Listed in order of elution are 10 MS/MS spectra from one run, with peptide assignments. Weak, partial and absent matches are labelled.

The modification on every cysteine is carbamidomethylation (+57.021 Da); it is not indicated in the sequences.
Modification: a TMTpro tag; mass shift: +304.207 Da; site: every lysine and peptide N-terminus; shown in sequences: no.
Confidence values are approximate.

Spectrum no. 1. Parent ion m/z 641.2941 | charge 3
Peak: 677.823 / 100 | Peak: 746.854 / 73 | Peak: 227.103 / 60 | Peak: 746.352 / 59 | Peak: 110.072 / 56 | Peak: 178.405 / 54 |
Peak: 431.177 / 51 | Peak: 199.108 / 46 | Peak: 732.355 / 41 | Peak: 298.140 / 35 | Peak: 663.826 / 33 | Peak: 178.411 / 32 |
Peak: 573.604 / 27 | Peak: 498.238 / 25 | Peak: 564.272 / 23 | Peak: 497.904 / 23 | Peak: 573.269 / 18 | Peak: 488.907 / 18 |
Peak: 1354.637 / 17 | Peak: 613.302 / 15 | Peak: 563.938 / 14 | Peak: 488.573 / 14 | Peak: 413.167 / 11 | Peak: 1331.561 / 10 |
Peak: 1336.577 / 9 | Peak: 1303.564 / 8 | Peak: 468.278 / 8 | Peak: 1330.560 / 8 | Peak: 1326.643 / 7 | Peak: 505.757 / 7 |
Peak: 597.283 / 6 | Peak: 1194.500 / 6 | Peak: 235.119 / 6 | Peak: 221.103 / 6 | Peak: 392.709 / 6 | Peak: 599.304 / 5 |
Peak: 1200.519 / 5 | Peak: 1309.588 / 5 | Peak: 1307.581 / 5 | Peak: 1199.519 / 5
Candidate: YCRPESQEHPEAD
Conf.: 0.99
Close rivals: none
Calculated mass: 1920.8597 Da; Mass error: +0.4 ppm; Matched intensity: 47%; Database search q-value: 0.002; Protein's organism: Homo sapiens
Ion assignments:
Peak: 677.823 / 100 [b8^2] | Peak: 746.854 / 73 [b9^2+i] | Peak: 227.103 / 60 [unassigned] | Peak: 746.352 / 59 [b9^2] | Peak: 110.072 / 56 [H immonium] | Peak: 178.405 / 54 [unassigned] |
Peak: 431.177 / 51 [y4] | Peak: 199.108 / 46 [unassigned] | Peak: 732.355 / 41 [unassigned] | Peak: 298.140 / 35 [int. PEA] | Peak: 663.826 / 33 [unassigned] | Peak: 178.411 / 32 [unassigned] |
Peak: 573.604 / 27 [unassigned] | Peak: 498.238 / 25 [unassigned] | Peak: 564.272 / 23 [unassigned] | Peak: 497.904 / 23 [unassigned] | Peak: 573.269 / 18 [unassigned] | Peak: 488.907 / 18 [unassigned] |
Peak: 1354.637 / 17 [b8] | Peak: 613.302 / 15 [b7^2] | Peak: 563.938 / 14 [unassigned] | Peak: 488.573 / 14 [unassigned] | Peak: 413.167 / 11 [y4-H2O] | Peak: 1331.561 / 10 [unassigned] |
Peak: 1336.577 / 9 [unassigned] | Peak: 1303.564 / 8 [unassigned] | Peak: 468.278 / 8 [b1] | Peak: 1330.560 / 8 [unassigned] | Peak: 1326.643 / 7 [a8] | Peak: 505.757 / 7 [b5^2] |
Peak: 597.283 / 6 [unassigned] | Peak: 1194.500 / 6 [unassigned] | Peak: 235.119 / 6 [unassigned] | Peak: 221.103 / 6 [unassigned] | Peak: 392.709 / 6 [b3^2] | Peak: 599.304 / 5 [unassigned] |
Peak: 1200.519 / 5 [unassigned] | Peak: 1309.588 / 5 [unassigned] | Peak: 1307.581 / 5 [unassigned] | Peak: 1199.519 / 5 [unassigned]

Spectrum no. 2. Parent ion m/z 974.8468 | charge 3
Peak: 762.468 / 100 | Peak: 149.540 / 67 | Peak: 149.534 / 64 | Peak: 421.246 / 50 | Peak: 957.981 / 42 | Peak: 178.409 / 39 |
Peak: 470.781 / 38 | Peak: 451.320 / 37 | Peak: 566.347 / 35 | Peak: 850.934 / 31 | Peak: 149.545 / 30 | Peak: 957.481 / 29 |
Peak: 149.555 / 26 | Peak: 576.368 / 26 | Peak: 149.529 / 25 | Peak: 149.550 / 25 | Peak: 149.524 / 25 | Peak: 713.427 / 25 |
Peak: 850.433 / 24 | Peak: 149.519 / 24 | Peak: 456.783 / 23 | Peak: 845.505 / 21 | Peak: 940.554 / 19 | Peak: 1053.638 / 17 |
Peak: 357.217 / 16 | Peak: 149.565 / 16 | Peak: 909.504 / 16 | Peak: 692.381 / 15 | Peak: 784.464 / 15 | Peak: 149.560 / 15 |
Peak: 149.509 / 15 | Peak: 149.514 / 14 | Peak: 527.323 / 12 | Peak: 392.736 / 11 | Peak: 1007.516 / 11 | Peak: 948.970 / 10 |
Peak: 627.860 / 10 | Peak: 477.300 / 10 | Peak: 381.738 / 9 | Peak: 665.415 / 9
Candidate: TAVHAGVISNESGGDVDVM(ox)PVDK selected as M+1
Conf.: 0.99
Close rivals: none
Calculated mass: 2920.5097 Da; Matched intensity: 60%; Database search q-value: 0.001; Protein's organism: Homo sapiens
Ion assignments:
Peak: 762.468 / 100 [y4] | Peak: 149.540 / 67 [unassigned] | Peak: 149.534 / 64 [unassigned] | Peak: 421.246 / 50 [b6^2] | Peak: 957.981 / 42 [b17^2+i] | Peak: 178.409 / 39 [unassigned] |
Peak: 470.781 / 38 [b7^2] | Peak: 451.320 / 37 [y1] | Peak: 566.347 / 35 [y2] | Peak: 850.934 / 31 [b15^2+i] | Peak: 149.545 / 30 [unassigned] | Peak: 957.481 / 29 [b17^2] |
Peak: 149.555 / 26 [unassigned] | Peak: 576.368 / 26 [b3] | Peak: 149.529 / 25 [unassigned] | Peak: 149.550 / 25 [unassigned] | Peak: 149.524 / 25 [unassigned] | Peak: 713.427 / 25 [b4] |
Peak: 850.433 / 24 [b15^2] | Peak: 149.519 / 24 [unassigned] | Peak: 456.783 / 23 [unassigned] | Peak: 845.505 / 21 [y5-CH4SO] | Peak: 940.554 / 19 [b7] | Peak: 1053.638 / 17 [b8] |
Peak: 357.217 / 16 [b4^2] | Peak: 149.565 / 16 [unassigned] | Peak: 909.504 / 16 [y5] | Peak: 692.381 / 15 [b11^2] | Peak: 784.464 / 15 [b5] | Peak: 149.560 / 15 [unassigned] |
Peak: 149.509 / 15 [unassigned] | Peak: 149.514 / 14 [unassigned] | Peak: 527.323 / 12 [b8^2] | Peak: 392.736 / 11 [b5^2] | Peak: 1007.516 / 11 [unassigned] | Peak: 948.970 / 10 [b17-NH3^2] |
Peak: 627.860 / 10 [b10^2] | Peak: 477.300 / 10 [b2] | Peak: 381.738 / 9 [y4^2] | Peak: 665.415 / 9 [y3]

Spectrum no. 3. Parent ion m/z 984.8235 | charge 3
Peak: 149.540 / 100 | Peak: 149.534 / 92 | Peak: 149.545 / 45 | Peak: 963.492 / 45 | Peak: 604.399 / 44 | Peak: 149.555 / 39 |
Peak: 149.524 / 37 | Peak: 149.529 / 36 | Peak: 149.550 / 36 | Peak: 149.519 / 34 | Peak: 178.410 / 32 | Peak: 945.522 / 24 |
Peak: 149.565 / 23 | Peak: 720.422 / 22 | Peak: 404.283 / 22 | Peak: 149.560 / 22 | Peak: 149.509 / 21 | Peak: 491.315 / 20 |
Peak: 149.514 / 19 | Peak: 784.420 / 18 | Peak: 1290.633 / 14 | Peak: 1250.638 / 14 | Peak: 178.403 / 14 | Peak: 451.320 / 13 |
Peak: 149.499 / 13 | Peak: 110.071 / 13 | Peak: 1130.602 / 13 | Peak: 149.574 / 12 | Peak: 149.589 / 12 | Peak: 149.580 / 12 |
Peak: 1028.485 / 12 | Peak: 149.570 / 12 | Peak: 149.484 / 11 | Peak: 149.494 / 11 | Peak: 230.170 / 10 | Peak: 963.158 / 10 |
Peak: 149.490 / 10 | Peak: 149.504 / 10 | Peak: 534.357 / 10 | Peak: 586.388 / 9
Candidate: VSLPEDGQCPLHCEQIGEM(ox)K selected as M+1
Conf.: 0.90
Close rivals: none
Calculated mass: 2950.4484 Da; Matched intensity: 30%; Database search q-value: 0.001; Protein's organism: Homo sapiens
Ion assignments:
Peak: 149.540 / 100 [unassigned] | Peak: 149.534 / 92 [unassigned] | Peak: 149.545 / 45 [unassigned] | Peak: 963.492 / 45 [prec-CH4SO^3+i] | Peak: 604.399 / 44 [b3] | Peak: 149.555 / 39 [unassigned] |
Peak: 149.524 / 37 [unassigned] | Peak: 149.529 / 36 [unassigned] | Peak: 149.550 / 36 [unassigned] | Peak: 149.519 / 34 [unassigned] | Peak: 178.410 / 32 [unassigned] | Peak: 945.522 / 24 [b6] |
Peak: 149.565 / 23 [unassigned] | Peak: 720.422 / 22 [y4-CH4SO] | Peak: 404.283 / 22 [b1] | Peak: 149.560 / 22 [unassigned] | Peak: 149.509 / 21 [unassigned] | Peak: 491.315 / 20 [b2] |
Peak: 149.514 / 19 [unassigned] | Peak: 784.420 / 18 [y4] | Peak: 1290.633 / 14 [b9] | Peak: 1250.638 / 14 [y8-CH4SO] | Peak: 178.403 / 14 [unassigned] | Peak: 451.320 / 13 [y1] |
Peak: 149.499 / 13 [unassigned] | Peak: 110.071 / 13 [H immonium] | Peak: 1130.602 / 13 [b8] | Peak: 149.574 / 12 [unassigned] | Peak: 149.589 / 12 [unassigned] | Peak: 149.580 / 12 [unassigned] |
Peak: 1028.485 / 12 [unassigned] | Peak: 149.570 / 12 [unassigned] | Peak: 149.484 / 11 [unassigned] | Peak: 149.494 / 11 [unassigned] | Peak: 230.170 / 10 [unassigned] | Peak: 963.158 / 10 [prec-CH4SO^3] |
Peak: 149.490 / 10 [unassigned] | Peak: 149.504 / 10 [unassigned] | Peak: 534.357 / 10 [y2-CH4SO] | Peak: 586.388 / 9 [b3-H2O]

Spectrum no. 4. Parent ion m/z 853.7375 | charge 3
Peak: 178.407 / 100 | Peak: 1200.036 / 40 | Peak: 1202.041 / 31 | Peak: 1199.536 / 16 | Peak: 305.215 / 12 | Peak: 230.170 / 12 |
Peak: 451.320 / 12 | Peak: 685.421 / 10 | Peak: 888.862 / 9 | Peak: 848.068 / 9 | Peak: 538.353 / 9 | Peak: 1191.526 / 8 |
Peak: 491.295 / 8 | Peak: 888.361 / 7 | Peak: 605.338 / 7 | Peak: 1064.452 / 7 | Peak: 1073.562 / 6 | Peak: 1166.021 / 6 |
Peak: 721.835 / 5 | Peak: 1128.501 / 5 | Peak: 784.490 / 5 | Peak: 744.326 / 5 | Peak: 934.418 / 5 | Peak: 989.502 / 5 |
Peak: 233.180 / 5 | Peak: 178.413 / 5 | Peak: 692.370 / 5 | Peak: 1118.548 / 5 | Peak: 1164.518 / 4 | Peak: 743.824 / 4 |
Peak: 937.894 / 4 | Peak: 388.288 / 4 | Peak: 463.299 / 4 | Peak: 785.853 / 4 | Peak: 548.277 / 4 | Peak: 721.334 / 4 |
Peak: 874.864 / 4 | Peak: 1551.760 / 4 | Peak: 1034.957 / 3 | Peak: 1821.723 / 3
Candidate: WNSPAEEGSSDCEVFSK + a sodium ion in place of a proton (+21.982 Da) (site open)
Conf.: 0.90
Close rivals: none
Protein's organism: Homo sapiens
Ion assignments:
Peak: 178.407 / 100 [unassigned] | Peak: 1200.036 / 40 [unassigned] | Peak: 1202.041 / 31 [unassigned] | Peak: 1199.536 / 16 [unassigned] | Peak: 305.215 / 12 [whole tag] | Peak: 230.170 / 12 [unassigned] |
Peak: 451.320 / 12 [y1] | Peak: 685.421 / 10 [y3] | Peak: 888.862 / 9 [unassigned] | Peak: 848.068 / 9 [prec-NH3^3] | Peak: 538.353 / 9 [y2] | Peak: 1191.526 / 8 [unassigned] |
Peak: 491.295 / 8 [b1] | Peak: 888.361 / 7 [unassigned] | Peak: 605.338 / 7 [b2] | Peak: 1064.452 / 7 [unassigned] | Peak: 1073.562 / 6 [y6] | Peak: 1166.021 / 6 [unassigned] |
Peak: 721.835 / 5 [y10^2+i] | Peak: 1128.501 / 5 [unassigned] | Peak: 784.490 / 5 [y4] | Peak: 744.326 / 5 [unassigned] | Peak: 934.418 / 5 [y14^2] | Peak: 989.502 / 5 [b6] |
Peak: 233.180 / 5 [unassigned] | Peak: 178.413 / 5 [unassigned] | Peak: 692.370 / 5 [b3] | Peak: 1118.548 / 5 [b7] | Peak: 1164.518 / 4 [unassigned] | Peak: 743.824 / 4 [unassigned] |
Peak: 937.894 / 4 [unassigned] | Peak: 388.288 / 4 [unassigned] | Peak: 463.299 / 4 [a1] | Peak: 785.853 / 4 [y11^2] | Peak: 548.277 / 4 [unassigned] | Peak: 721.334 / 4 [y10^2] |
Peak: 874.864 / 4 [unassigned] | Peak: 1551.760 / 4 [unassigned] | Peak: 1034.957 / 3 [y16^2] | Peak: 1821.723 / 3 [unassigned]

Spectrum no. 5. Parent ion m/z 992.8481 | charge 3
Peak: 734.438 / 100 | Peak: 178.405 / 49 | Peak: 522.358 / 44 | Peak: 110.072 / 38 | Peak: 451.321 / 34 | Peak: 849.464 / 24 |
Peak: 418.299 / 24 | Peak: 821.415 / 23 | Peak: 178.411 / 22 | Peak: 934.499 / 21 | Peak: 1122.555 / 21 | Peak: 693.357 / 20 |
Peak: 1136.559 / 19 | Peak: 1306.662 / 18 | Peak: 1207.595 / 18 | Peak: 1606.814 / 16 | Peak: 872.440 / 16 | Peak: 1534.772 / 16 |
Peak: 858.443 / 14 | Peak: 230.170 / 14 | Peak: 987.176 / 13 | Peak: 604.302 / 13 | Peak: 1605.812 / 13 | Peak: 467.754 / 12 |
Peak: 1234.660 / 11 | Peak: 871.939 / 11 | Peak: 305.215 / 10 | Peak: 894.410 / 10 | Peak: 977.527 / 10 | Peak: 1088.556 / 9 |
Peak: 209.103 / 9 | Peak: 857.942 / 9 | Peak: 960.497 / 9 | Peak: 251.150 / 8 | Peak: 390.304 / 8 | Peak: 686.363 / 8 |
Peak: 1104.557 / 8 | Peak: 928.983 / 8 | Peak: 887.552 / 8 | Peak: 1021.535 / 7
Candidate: unknown

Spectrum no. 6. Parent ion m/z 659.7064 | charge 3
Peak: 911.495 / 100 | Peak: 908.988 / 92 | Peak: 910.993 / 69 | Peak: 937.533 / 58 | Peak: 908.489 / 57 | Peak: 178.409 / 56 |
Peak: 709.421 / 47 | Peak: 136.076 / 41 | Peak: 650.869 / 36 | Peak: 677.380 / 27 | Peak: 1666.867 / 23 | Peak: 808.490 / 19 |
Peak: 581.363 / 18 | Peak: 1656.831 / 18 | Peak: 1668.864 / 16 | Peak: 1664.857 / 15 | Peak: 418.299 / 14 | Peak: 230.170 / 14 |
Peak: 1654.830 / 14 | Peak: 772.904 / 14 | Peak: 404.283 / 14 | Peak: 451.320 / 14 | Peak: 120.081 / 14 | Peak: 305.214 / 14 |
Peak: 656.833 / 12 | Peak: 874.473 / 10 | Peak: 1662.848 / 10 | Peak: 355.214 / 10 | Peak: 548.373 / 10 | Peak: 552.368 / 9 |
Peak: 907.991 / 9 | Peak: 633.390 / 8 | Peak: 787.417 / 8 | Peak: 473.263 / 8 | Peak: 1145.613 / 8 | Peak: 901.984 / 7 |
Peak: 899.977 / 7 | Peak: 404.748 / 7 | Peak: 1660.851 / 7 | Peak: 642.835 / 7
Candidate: VGTDLLEEEITK plus a sodium ion in place of a proton (+21.982 Da), site not determined
Conf.: 0.40
Close rivals: none
Ion assignments:
Peak: 911.495 / 100 [unassigned] | Peak: 908.988 / 92 [unassigned] | Peak: 910.993 / 69 [unassigned] | Peak: 937.533 / 58 [unassigned] | Peak: 908.489 / 57 [unassigned] | Peak: 178.409 / 56 [unassigned] |
Peak: 709.421 / 47 [unassigned] | Peak: 136.076 / 41 [unassigned] | Peak: 650.869 / 36 [y8^2] | Peak: 677.380 / 27 [b4] | Peak: 1666.867 / 23 [unassigned] | Peak: 808.490 / 19 [unassigned] |
Peak: 581.363 / 18 [unassigned] | Peak: 1656.831 / 18 [unassigned] | Peak: 1668.864 / 16 [unassigned] | Peak: 1664.857 / 15 [unassigned] | Peak: 418.299 / 14 [unassigned] | Peak: 230.170 / 14 [unassigned] |
Peak: 1654.830 / 14 [unassigned] | Peak: 772.904 / 14 [unassigned] | Peak: 404.283 / 14 [b1] | Peak: 451.320 / 14 [y1] | Peak: 120.081 / 14 [unassigned] | Peak: 305.214 / 14 [whole tag] |
Peak: 656.833 / 12 [unassigned] | Peak: 874.473 / 10 [unassigned] | Peak: 1662.848 / 10 [unassigned] | Peak: 355.214 / 10 [unassigned] | Peak: 548.373 / 10 [unassigned] | Peak: 552.368 / 9 [y2] |
Peak: 907.991 / 9 [unassigned] | Peak: 633.390 / 8 [unassigned] | Peak: 787.417 / 8 [y11^2] | Peak: 473.263 / 8 [y5^2] | Peak: 1145.613 / 8 [unassigned] | Peak: 901.984 / 7 [unassigned] |
Peak: 899.977 / 7 [unassigned] | Peak: 404.748 / 7 [unassigned] | Peak: 1660.851 / 7 [unassigned] | Peak: 642.835 / 7 [unassigned]

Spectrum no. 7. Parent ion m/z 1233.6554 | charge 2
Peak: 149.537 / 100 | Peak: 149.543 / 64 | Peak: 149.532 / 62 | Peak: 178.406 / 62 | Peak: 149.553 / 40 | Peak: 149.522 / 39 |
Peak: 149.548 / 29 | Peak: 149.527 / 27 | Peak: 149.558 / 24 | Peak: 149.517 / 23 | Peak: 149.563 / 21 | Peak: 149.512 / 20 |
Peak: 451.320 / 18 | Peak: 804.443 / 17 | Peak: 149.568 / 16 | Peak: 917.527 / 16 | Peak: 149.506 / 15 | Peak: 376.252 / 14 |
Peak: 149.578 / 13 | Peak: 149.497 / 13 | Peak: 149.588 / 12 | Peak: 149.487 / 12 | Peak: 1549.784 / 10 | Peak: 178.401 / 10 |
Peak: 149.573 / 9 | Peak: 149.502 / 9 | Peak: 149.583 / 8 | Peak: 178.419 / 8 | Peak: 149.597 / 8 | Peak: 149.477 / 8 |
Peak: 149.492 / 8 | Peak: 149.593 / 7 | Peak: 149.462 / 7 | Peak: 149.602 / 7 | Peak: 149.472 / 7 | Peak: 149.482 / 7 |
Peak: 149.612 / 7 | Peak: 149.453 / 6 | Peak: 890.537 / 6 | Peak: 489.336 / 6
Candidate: AIEEGIPAFTCEEYVK selected as M+2
Conf.: 0.80
Close rivals: none
Ion assignments:
Peak: 149.537 / 100 [unassigned] | Peak: 149.543 / 64 [unassigned] | Peak: 149.532 / 62 [unassigned] | Peak: 178.406 / 62 [unassigned] | Peak: 149.553 / 40 [unassigned] | Peak: 149.522 / 39 [unassigned] |
Peak: 149.548 / 29 [unassigned] | Peak: 149.527 / 27 [unassigned] | Peak: 149.558 / 24 [unassigned] | Peak: 149.517 / 23 [unassigned] | Peak: 149.563 / 21 [unassigned] | Peak: 149.512 / 20 [unassigned] |
Peak: 451.320 / 18 [y1] | Peak: 804.443 / 17 [b5] | Peak: 149.568 / 16 [unassigned] | Peak: 917.527 / 16 [b6] | Peak: 149.506 / 15 [unassigned] | Peak: 376.252 / 14 [b1] |
Peak: 149.578 / 13 [unassigned] | Peak: 149.497 / 13 [unassigned] | Peak: 149.588 / 12 [unassigned] | Peak: 149.487 / 12 [unassigned] | Peak: 1549.784 / 10 [unassigned] | Peak: 178.401 / 10 [unassigned] |
Peak: 149.573 / 9 [unassigned] | Peak: 149.502 / 9 [unassigned] | Peak: 149.583 / 8 [unassigned] | Peak: 178.419 / 8 [unassigned] | Peak: 149.597 / 8 [unassigned] | Peak: 149.477 / 8 [unassigned] |
Peak: 149.492 / 8 [unassigned] | Peak: 149.593 / 7 [unassigned] | Peak: 149.462 / 7 [unassigned] | Peak: 149.602 / 7 [unassigned] | Peak: 149.472 / 7 [unassigned] | Peak: 149.482 / 7 [unassigned] |
Peak: 149.612 / 7 [unassigned] | Peak: 149.453 / 6 [unassigned] | Peak: 890.537 / 6 [unassigned] | Peak: 489.336 / 6 [b2]

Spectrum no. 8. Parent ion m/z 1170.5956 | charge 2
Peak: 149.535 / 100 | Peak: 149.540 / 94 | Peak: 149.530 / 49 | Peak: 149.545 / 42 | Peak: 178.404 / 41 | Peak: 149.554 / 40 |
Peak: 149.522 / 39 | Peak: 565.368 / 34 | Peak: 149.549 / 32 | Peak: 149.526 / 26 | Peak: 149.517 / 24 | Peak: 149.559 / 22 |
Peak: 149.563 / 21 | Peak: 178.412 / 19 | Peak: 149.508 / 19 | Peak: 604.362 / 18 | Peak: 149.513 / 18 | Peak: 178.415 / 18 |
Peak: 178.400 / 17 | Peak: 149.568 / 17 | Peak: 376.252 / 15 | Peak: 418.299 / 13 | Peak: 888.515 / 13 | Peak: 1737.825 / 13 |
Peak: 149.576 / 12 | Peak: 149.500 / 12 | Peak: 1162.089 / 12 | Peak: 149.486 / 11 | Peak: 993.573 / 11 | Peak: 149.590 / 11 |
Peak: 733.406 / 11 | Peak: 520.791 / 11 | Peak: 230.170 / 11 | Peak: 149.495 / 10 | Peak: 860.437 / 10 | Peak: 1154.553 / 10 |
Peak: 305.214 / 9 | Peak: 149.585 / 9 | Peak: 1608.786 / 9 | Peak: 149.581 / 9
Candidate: ALDEYEELNVWQVNASR
Conf.: 0.80
Close rivals: none
Ion assignments:
Peak: 149.535 / 100 [unassigned] | Peak: 149.540 / 94 [unassigned] | Peak: 149.530 / 49 [unassigned] | Peak: 149.545 / 42 [unassigned] | Peak: 178.404 / 41 [unassigned] | Peak: 149.554 / 40 [unassigned] |
Peak: 149.522 / 39 [unassigned] | Peak: 565.368 / 34 [unassigned] | Peak: 149.549 / 32 [unassigned] | Peak: 149.526 / 26 [unassigned] | Peak: 149.517 / 24 [unassigned] | Peak: 149.559 / 22 [unassigned] |
Peak: 149.563 / 21 [unassigned] | Peak: 178.412 / 19 [unassigned] | Peak: 149.508 / 19 [unassigned] | Peak: 604.362 / 18 [b3] | Peak: 149.513 / 18 [unassigned] | Peak: 178.415 / 18 [unassigned] |
Peak: 178.400 / 17 [unassigned] | Peak: 149.568 / 17 [unassigned] | Peak: 376.252 / 15 [b1] | Peak: 418.299 / 13 [unassigned] | Peak: 888.515 / 13 [unassigned] | Peak: 1737.825 / 13 [unassigned] |
Peak: 149.576 / 12 [unassigned] | Peak: 149.500 / 12 [unassigned] | Peak: 1162.089 / 12 [prec-NH3^2] | Peak: 149.486 / 11 [unassigned] | Peak: 993.573 / 11 [unassigned] | Peak: 149.590 / 11 [unassigned] |
Peak: 733.406 / 11 [b4] | Peak: 520.791 / 11 [unassigned] | Peak: 230.170 / 11 [unassigned] | Peak: 149.495 / 10 [unassigned] | Peak: 860.437 / 10 [y7] | Peak: 1154.553 / 10 [b7] |
Peak: 305.214 / 9 [whole tag] | Peak: 149.585 / 9 [unassigned] | Peak: 1608.786 / 9 [unassigned] | Peak: 149.581 / 9 [unassigned]

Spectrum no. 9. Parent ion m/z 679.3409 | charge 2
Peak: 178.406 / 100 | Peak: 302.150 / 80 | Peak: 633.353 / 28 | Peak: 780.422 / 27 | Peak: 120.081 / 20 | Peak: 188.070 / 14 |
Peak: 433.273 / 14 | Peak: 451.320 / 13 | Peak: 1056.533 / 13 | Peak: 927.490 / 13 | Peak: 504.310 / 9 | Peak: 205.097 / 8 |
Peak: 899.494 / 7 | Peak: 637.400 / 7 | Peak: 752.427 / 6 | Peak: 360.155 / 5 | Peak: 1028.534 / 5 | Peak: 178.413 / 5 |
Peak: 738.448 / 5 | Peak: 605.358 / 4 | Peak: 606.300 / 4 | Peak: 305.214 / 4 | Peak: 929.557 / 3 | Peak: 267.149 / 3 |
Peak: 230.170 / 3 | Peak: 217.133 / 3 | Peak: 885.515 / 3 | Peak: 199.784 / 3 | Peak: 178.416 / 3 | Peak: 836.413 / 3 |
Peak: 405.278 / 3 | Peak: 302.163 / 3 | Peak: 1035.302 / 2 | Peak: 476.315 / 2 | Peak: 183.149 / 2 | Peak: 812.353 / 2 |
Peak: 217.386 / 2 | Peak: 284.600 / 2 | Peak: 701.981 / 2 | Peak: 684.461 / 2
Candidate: QAEFFEPW
Conf.: 0.99
Close rivals: none
Calculated mass: 1356.6675 Da; Mass error: -0.2 ppm; Matched intensity: 56%; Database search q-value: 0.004; Protein's organism: Homo sapiens
Ion assignments:
Peak: 178.406 / 100 [unassigned] | Peak: 302.150 / 80 [y2] | Peak: 633.353 / 28 [b3] | Peak: 780.422 / 27 [b4] | Peak: 120.081 / 20 [F immonium] | Peak: 188.070 / 14 [unassigned] |
Peak: 433.273 / 14 [b1] | Peak: 451.320 / 13 [unassigned] | Peak: 1056.533 / 13 [b6] | Peak: 927.490 / 13 [b5] | Peak: 504.310 / 9 [b2] | Peak: 205.097 / 8 [y1] |
Peak: 899.494 / 7 [a5] | Peak: 637.400 / 7 [unassigned] | Peak: 752.427 / 6 [a4] | Peak: 360.155 / 5 [unassigned] | Peak: 1028.534 / 5 [a6] | Peak: 178.413 / 5 [unassigned] |
Peak: 738.448 / 5 [unassigned] | Peak: 605.358 / 4 [a3] | Peak: 606.300 / 4 [unassigned] | Peak: 305.214 / 4 [whole tag] | Peak: 929.557 / 3 [unassigned] | Peak: 267.149 / 3 [unassigned] |
Peak: 230.170 / 3 [unassigned] | Peak: 217.133 / 3 [unassigned] | Peak: 885.515 / 3 [unassigned] | Peak: 199.784 / 3 [unassigned] | Peak: 178.416 / 3 [unassigned] | Peak: 836.413 / 3 [unassigned] |
Peak: 405.278 / 3 [a1] | Peak: 302.163 / 3 [unassigned] | Peak: 1035.302 / 2 [unassigned] | Peak: 476.315 / 2 [a2] | Peak: 183.149 / 2 [unassigned] | Peak: 812.353 / 2 [unassigned] |
Peak: 217.386 / 2 [unassigned] | Peak: 284.600 / 2 [unassigned] | Peak: 701.981 / 2 [unassigned] | Peak: 684.461 / 2 [unassigned]

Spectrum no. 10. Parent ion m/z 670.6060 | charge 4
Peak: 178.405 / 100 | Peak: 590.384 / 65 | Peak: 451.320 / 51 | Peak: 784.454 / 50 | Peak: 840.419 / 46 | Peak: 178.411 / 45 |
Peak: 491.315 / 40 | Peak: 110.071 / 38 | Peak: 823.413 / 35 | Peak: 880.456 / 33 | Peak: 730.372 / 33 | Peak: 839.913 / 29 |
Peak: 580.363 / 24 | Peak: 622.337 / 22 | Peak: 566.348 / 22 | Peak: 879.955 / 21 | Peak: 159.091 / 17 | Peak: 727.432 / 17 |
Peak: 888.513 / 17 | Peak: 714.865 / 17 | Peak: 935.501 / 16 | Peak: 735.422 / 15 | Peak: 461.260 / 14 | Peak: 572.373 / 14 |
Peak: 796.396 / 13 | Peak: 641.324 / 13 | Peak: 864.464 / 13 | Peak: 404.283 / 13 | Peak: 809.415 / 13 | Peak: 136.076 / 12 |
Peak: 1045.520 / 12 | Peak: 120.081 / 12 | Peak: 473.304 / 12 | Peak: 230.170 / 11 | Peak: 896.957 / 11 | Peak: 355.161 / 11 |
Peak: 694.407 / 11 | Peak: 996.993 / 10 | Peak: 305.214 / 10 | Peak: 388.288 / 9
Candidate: VSVPSNLSYGEWLHGFEK and a sodium ion in place of a proton (+21.982 Da), position not fixed by the fragments
Conf.: 0.90
Close rivals: none
Protein's organism: Homo sapiens
Ion assignments:
Peak: 178.405 / 100 [unassigned] | Peak: 590.384 / 65 [b3] | Peak: 451.320 / 51 [y1] | Peak: 784.454 / 50 [y4] | Peak: 840.419 / 46 [y11^2+i] | Peak: 178.411 / 45 [unassigned] |
Peak: 491.315 / 40 [b2] | Peak: 110.071 / 38 [H immonium] | Peak: 823.413 / 35 [unassigned] | Peak: 880.456 / 33 [unassigned] | Peak: 730.372 / 33 [y16^3] | Peak: 839.913 / 29 [y11^2] |
Peak: 580.363 / 24 [y2] | Peak: 622.337 / 22 [unassigned] | Peak: 566.348 / 22 [unassigned] | Peak: 879.955 / 21 [unassigned] | Peak: 159.091 / 17 [W immonium] | Peak: 727.432 / 17 [y3] |
Peak: 888.513 / 17 [b6] | Peak: 714.865 / 17 [y9^2] | Peak: 935.501 / 16 [unassigned] | Peak: 735.422 / 15 [unassigned] | Peak: 461.260 / 14 [y5^2] | Peak: 572.373 / 14 [b3-H2O] |
Peak: 796.396 / 13 [y10^2] | Peak: 641.324 / 13 [unassigned] | Peak: 864.464 / 13 [unassigned] | Peak: 404.283 / 13 [b1] | Peak: 809.415 / 13 [unassigned] | Peak: 136.076 / 12 [Y immonium] |
Peak: 1045.520 / 12 [y15^2] | Peak: 120.081 / 12 [F immonium] | Peak: 473.304 / 12 [b2-H2O] | Peak: 230.170 / 11 [unassigned] | Peak: 896.957 / 11 [unassigned] | Peak: 355.161 / 11 [unassigned] |
Peak: 694.407 / 11 [unassigned] | Peak: 996.993 / 10 [y14^2] | Peak: 305.214 / 10 [whole tag] | Peak: 388.288 / 9 [unassigned]

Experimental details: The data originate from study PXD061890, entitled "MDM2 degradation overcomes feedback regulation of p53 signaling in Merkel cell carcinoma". The biological material was derived from Homo sapiens. Proteolytic enzyme: trypsin. The instrument was Orbitrap Fusion Lumos, and the fragmentation method was HCD.